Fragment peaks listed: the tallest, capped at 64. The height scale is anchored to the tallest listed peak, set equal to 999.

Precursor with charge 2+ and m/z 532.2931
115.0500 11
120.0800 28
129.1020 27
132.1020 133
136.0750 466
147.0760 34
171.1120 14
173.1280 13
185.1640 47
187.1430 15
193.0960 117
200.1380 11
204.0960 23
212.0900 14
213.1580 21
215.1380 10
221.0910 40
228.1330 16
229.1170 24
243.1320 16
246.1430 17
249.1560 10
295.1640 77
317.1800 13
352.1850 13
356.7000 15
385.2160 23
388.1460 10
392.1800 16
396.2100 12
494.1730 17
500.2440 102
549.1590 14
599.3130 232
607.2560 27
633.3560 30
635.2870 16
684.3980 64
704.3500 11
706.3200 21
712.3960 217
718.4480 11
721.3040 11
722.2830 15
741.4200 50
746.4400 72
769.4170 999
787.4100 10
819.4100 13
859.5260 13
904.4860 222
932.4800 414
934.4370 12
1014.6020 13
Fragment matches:
ion	m/z
y1	132.1020
Imm-Y	136.0750
int. LG	171.1120
int. VL-CO	185.1640
int. GY-CO	193.0960
int. VL	213.1580
int. GY	221.0910
int. LD	229.1170
y2	295.1640
y3	352.1850
b6(2+)	356.7000
b3	385.2160
b4	500.2440
b5	599.3130
a6	684.3980
b6	712.3960
a7	741.4200
b7	769.4170
a8	904.4860
b8	932.4800
Call: RLDDVLGYI
Reliability: 99%
Close rivals: none found
Modifications: none | Chemical formula: C48H78N12O15 | Monoisotopic mass: 1062.5710 Da | Mass error: +0.6 ppm | Matched intensity: 84% | Residues whose order the peaks leave open: R1-D3

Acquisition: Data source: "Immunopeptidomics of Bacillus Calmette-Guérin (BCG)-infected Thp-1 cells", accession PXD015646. Recorded for this sample: organism: Homo sapiens infected with Mycobacterium bovis BCG; strain: THP-1; material: macrophage-like cells (PMA-differentiated); treatment: infection with BCG-GFP; extract: HLA class I-bound peptides (W6/32 immunoprecipitation); fraction: pooled odd HPLC fractions. Data were acquired on peptides that had not been treated with a protease. Spectrometer: Orbitrap Fusion Lumos.